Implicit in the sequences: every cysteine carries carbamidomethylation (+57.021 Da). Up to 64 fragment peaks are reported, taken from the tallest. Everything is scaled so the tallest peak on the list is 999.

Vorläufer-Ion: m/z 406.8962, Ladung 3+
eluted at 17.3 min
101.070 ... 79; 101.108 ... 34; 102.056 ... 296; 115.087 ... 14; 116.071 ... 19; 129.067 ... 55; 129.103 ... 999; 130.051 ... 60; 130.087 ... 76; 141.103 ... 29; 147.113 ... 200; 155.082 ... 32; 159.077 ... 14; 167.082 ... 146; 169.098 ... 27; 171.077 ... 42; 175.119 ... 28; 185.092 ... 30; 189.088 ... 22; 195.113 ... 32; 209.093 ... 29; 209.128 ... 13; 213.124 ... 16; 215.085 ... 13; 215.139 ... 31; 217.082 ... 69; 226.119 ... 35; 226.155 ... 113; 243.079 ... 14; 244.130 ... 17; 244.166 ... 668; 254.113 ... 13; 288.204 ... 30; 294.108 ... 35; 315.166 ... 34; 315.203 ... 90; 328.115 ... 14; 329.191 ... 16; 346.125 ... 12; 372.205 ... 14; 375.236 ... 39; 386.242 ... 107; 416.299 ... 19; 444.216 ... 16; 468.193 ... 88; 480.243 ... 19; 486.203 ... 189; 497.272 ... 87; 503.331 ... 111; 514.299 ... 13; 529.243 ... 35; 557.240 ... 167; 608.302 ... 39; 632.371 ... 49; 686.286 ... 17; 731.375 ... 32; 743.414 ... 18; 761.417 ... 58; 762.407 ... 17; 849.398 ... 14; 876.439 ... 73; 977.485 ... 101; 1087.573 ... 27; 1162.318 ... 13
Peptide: LKTDEESLRK
Reliability: 99%
Mass error: +4.3 ppm; Share of listed intensity explained: 43%; Bonds covered: 7 of 9; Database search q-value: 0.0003; Order taken from the database: L1-K2, L8-R9
Ion assignments: 101.108: K immonium; 102.056: E immonium; 129.103: y1-H2O; 130.087: y1-NH3; 147.113: y1; 372.205: y6-H2O 2+; 416.299: y3; 480.243: y8-H2O 2+; 503.331: y4; 632.371: y5; 761.417: y6; 876.439: y7; 977.485: y8; 1087.573: y9-H2O

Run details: Sample conditions: material: cell pellet. For digestion, trypsin was used. What were the spectra measured on? Q Exactive.